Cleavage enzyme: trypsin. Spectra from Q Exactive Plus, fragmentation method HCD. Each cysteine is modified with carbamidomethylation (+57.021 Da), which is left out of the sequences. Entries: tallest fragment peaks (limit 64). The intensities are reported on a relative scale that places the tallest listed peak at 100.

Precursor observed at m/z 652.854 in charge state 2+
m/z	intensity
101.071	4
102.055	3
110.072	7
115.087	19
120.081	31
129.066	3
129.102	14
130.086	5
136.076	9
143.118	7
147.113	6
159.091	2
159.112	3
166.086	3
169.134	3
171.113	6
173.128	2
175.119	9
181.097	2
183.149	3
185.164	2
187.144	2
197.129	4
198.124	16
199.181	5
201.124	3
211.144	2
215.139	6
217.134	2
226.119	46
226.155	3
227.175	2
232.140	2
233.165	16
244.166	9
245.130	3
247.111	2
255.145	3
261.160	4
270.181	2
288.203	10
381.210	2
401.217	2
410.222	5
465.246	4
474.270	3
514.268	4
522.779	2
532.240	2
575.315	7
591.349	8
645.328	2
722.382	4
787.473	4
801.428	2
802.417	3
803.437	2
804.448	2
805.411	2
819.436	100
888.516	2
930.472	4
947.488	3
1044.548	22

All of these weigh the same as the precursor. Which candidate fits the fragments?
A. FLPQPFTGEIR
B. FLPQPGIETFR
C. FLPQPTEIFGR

Best fit: A
Ion matches (b and y): 11 for A, 8 for B and 9 for C.

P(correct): 0.99
Explained peaks:
mz,ion
101.071,immonium Q
102.055,immonium E
120.081,immonium F
175.119,y1
183.149,int LP-CO
198.124,int PQ-CO
211.144,int LP
217.134,int PF-CO
226.119,int PQ
233.165,a2
245.130,int PF
261.160,b2
288.203,y2
401.217,y7-H2O^2
410.222,y7^2
465.246,y8-H2O^2
474.270,y4
514.268,y9-NH3^2
522.779,y9^2
532.240,int PFTGE
575.315,y5
645.328,int PFTGEI
722.382,y6
801.428,y7-H2O
802.417,y7-NH3
819.436,y7
930.472,y8-NH3
947.488,y8
1044.548,y9